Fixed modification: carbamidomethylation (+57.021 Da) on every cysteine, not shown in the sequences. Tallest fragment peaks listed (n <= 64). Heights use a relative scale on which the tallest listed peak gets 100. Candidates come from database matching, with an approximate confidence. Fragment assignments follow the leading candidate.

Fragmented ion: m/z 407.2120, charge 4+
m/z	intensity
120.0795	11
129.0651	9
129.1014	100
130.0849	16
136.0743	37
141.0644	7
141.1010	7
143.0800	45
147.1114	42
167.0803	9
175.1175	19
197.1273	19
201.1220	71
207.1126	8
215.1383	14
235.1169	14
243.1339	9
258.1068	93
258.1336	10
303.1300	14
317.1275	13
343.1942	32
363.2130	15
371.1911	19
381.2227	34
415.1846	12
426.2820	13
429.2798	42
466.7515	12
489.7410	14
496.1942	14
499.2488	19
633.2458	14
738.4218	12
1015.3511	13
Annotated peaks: y1+ +K 147.1114 | y3+ +PH 381.2227 | y6+ +TQK 738.4218 | b2+ +AA 143.0800 | b3+ +D 258.1068 | b4+ +L 371.1911 | b5+ +Q 499.2488 | y1-H2O+ 129.1014 | y1-NH3+ 130.0849 | y3-H2O+ 363.2130 | a4+ 343.1942
First choice: AADLQLEM(+15.99)TQKPHK, 99%
Calculated monoisotopic mass: 1624.8243 Da
Precursor error: -3.3 ppm
Cleavages seen: 7 of 13
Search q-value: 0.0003
Protein match: Branched-chain-amino-acid aminotransferase, mitochondrial (BCAT2, O15382)
Protein's organism: Homo sapiens

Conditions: Species listed for the study: Homo sapiens and Mus musculus. The study asks which mitochondrial pathways and regulators change during differentiation and maturation of cardiomyocytes derived from human induced pluripotent stem cells. Mitochondria-enriched protein extracts from cardiomyocytes made from cardiac-fibroblast- or dermal-fibroblast-derived iPSC lines were profiled at several differentiation days (about 12 to 115), and neonatal and adult mouse hearts were profiled for comparison. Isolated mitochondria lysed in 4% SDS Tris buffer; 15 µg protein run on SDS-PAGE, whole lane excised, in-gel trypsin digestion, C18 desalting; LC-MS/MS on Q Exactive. Conditions of this sample: material: iPSC-derived cardiomyocytes; time: day 115 of differentiation; extract: mitochondria-enriched protein extract. Cleaved with trypsin. The spectra were recorded on Q Exactive.